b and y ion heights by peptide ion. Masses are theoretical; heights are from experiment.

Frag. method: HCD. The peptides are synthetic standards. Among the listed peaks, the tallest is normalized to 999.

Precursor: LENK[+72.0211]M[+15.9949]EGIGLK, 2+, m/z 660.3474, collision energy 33
147.113(562) [y1]
243.134(767) [b2]
244.166(40) [y5^2]
260.197(199) [y2]
317.218(999) [y3]
357.177(157) [b3]
382.205(40) [y7^2]
430.302(182) [y4]
482.263(212) [y8^2]
487.324(621) [y5]
539.284(258) [y9^2]
557.293(178) [b4]
616.366(676) [y6]
704.328(42) [b5]
763.402(801) [y7]
963.518(376) [y8]
1077.561(965) [y9]
1173.582(35) [b10]
1206.604(210) [y10]

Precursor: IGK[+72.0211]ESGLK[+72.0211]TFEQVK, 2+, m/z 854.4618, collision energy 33
147.113(115) [y1]
171.113(21) [b2]
246.181(25) [y2]
371.229(159) [b3]
374.240(27) [y3]
479.266(39) [b8^2]
500.271(19) [b4]
503.282(30) [y4]
587.304(13) [b5]
644.325(17) [b6]
650.351(44) [y5]
751.398(49) [y6]
951.515(39) [y7]
957.525(999) [b8]
1064.599(28) [y8]
1121.620(36) [y9]
1208.652(58) [y10]

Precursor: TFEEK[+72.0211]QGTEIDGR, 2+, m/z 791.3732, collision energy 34
175.119(849) [y1]
232.140(340) [y2]
249.123(270) [b2]
347.167(177) [y3]
460.251(130) [y4]
538.273(190) [y9^2]
747.363(534) [y7]
875.422(322) [y8]
1075.538(999) [y9]
1204.580(207) [y10]
1333.623(248) [y11]

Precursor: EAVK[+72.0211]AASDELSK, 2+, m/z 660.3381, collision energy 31
147.113(152) [y1]
201.087(497) [b2]
234.145(238) [y2]
347.229(125) [y3]
476.271(85) [y4]
487.227(6) [b9^2]
500.271(55) [b4]
510.764(180) [y9^2]
560.298(124) [y10^2]
571.309(22) [b5]
591.298(62) [y5]
595.817(13) [y11^2]
642.346(57) [b6]
678.330(227) [y6]
729.378(13) [b7]
749.368(501) [y7]
820.405(999) [y8]
844.405(3) [b8]
973.447(8) [b9]
1020.521(408) [y9]
1086.531(4) [b10]
1119.589(70) [y10]
1190.626(5) [y11]

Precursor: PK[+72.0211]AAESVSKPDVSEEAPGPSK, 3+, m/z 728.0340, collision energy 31
147.113(208) [y1]
234.145(23) [y2]
298.176(431) [b2]
331.198(224) [y3]
369.213(278) [b3]
378.200(18) [b7^2]
388.219(91) [y4]
421.716(32) [b8^2]
440.250(244) [b4]
485.272(549) [y5]
534.290(112) [b10^2]
556.309(164) [y6]
558.264(5) [y11^2]
569.293(174) [b5]
591.804(46) [b11^2]
606.791(194) [y12^2]
641.338(67) [b12^2]
656.325(177) [b6]
670.838(26) [y13^2]
684.854(4) [b13^2]
685.352(999) [y7]
714.354(77) [y14^2]
749.375(32) [b14^2]
755.393(113) [b7]
807.404(67) [y16^2]
813.896(17) [b15^2]
814.394(145) [y8]
842.425(108) [b8]
849.415(44) [b16^2]
871.926(43) [y17^2]
901.426(204) [y9]
907.444(71) [y18^2]
926.452(38) [b18^2]
942.963(157) [y19^2]
1000.495(76) [y10]
1043.021(78) [y20^2]
1115.521(62) [y11]
1212.574(604) [y12]
1281.668(15) [b12]
1340.669(21) [y13]
1427.701(66) [y14]
1697.823(4) [b16]

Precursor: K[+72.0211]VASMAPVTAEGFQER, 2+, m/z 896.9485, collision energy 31
175.119(108) [y1]
300.192(272) [b2]
304.162(14) [y2]
371.229(324) [b3]
432.220(41) [y3]
458.261(121) [b4]
479.257(1) [b9^2]
567.283(31) [y10^2]
579.289(9) [y4]
579.297(9) [b11^2]
589.301(40) [b5]
602.801(7) [y11^2]
636.310(186) [y5]
660.339(58) [b6]
747.356(21) [y14^2]
757.391(6) [b7]
765.353(69) [y6]
836.390(62) [y7]
937.437(89) [y8]
957.507(14) [b9]
1036.506(47) [y9]
1133.559(999) [y10]
1204.596(382) [y11]
1335.636(167) [y12]
1361.677(6) [b13]
1422.668(175) [y13]
1493.705(269) [y14]
1592.774(9) [y15]

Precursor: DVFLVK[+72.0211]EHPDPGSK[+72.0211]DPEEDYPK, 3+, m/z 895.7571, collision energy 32
147.113(155) [y1]
215.103(999) [b2]
244.166(683) [y2]
362.171(874) [b3]
407.229(405) [y3]
439.201(80) [y7^2]
475.255(221) [b4]
522.256(83) [y4]
574.324(90) [b5]
596.772(18) [y9^2]
651.298(178) [y5]
717.325(215) [y12^2]
774.440(15) [b6]
780.341(93) [y6]
823.365(46) [y14^2]
877.394(775) [y7]
891.894(100) [y15^2]
904.939(42) [b15^2]
956.416(23) [y16^2]
992.421(118) [y8]
1040.541(13) [b8]
1056.474(329) [y17^2]
1106.008(522) [y18^2]
1162.550(271) [y19^2]
1192.537(50) [y9]
1221.553(65) [b20^2]
1236.084(21) [y20^2]
1252.621(11) [b10]
1279.569(28) [y10]
1336.590(40) [y11]
1433.643(358) [y12]
1645.723(90) [y14]
1808.870(11) [b15]

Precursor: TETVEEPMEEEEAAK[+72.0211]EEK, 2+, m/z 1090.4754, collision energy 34
147.113(180) [y1]
231.098(999) [b2]
276.155(157) [y2]
332.145(752) [b3]
431.214(160) [b4]
605.314(466) [y4]
676.351(458) [y5]
747.388(276) [y6]
1005.474(128) [y8]
1491.652(224) [y12]